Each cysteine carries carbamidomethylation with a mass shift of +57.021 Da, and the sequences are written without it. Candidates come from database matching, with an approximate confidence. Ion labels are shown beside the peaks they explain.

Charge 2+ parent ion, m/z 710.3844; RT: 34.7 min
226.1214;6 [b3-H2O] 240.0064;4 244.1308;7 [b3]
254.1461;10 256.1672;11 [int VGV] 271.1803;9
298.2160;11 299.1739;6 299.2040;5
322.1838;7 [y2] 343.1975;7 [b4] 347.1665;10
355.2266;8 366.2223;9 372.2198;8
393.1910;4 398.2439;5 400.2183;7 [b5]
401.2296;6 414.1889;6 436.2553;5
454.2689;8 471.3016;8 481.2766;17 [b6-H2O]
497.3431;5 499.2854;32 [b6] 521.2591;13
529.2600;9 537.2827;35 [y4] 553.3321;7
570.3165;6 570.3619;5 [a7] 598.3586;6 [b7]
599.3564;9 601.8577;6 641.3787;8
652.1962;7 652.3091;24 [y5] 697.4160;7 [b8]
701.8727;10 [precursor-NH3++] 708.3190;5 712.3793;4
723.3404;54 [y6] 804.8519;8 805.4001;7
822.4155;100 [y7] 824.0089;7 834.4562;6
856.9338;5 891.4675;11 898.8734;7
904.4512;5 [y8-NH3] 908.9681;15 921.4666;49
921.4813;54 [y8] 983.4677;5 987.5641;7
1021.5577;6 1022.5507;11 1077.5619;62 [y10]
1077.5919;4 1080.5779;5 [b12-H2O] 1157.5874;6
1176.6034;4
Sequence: ATAVGVVVADQSFR
Match confidence: 99%
Mods: none | Chemical formula: C62H102N18O20 | Calculated mass: 1418.7518 Da | Precursor mass error: +1.7 ppm | Share of listed intensity explained: 56% | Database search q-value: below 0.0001 | Protein: Uncharacterized protein (CCNA_02377, A0A0H3CAB0) | Location: 145-158 | Species: Caulobacter vibrioides | Neutral mass: 1418.754 Da | Residues whose order the peaks leave open: A1-A3, Q11-S12, F13-R14

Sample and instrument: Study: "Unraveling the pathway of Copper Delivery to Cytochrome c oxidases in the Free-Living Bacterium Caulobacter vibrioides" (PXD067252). Source species: Caulobacter vibrioides NA1000. The sample: strain: NA1000; material: whole cells. Peptides were generated by digestion with trypsin. Mass spectrometer used: timsTOF Pro.